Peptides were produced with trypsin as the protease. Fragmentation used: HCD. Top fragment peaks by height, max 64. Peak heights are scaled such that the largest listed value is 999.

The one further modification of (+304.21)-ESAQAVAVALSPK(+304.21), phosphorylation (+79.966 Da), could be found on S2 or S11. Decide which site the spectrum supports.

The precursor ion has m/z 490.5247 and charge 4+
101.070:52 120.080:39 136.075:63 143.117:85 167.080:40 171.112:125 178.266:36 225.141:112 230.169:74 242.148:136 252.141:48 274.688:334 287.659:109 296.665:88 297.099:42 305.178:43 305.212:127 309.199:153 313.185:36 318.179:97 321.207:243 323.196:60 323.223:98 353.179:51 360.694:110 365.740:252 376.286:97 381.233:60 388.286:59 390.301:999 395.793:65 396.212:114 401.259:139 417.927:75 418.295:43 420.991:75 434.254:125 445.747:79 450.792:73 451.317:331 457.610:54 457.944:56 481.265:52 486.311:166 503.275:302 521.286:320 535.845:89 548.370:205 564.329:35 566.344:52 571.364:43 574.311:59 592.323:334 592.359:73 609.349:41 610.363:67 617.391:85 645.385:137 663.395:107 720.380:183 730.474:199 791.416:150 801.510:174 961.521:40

The observation of b2 at 521.286, b3 at 592.323 and b4 at 720.380 is consistent with S11 and inconsistent with S2. The site is S11: (+304.21)-ESAQAVAVALS(+79.97)PK(+304.21).

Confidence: high
Peak identities: immonium Q at 101.070; internal AV-CO at 143.117; internal AV at 171.112; internal AVA at 242.148; y2^2 at 274.688; intact tag at 305.212; y3-H3PO4^2 at 309.199; y4-H3PO4^2 at 365.740; y5-H3PO4^2 at 401.259; b1 at 434.254; y6-H3PO4^2 at 450.792; y1 at 451.317; y7-H3PO4^2 at 486.311; b2-H2O at 503.275; b2 at 521.286; y8-H3PO4^2 at 535.845; y2 at 548.370; a3 at 564.329; y9-H3PO4^2 at 571.364; b3-H2O at 574.311; b3 at 592.323; y3-H3PO4 at 617.391; b4 at 720.380; y4-H3PO4 at 730.474; b5 at 791.416; y5-H3PO4 at 801.510; b7 at 961.521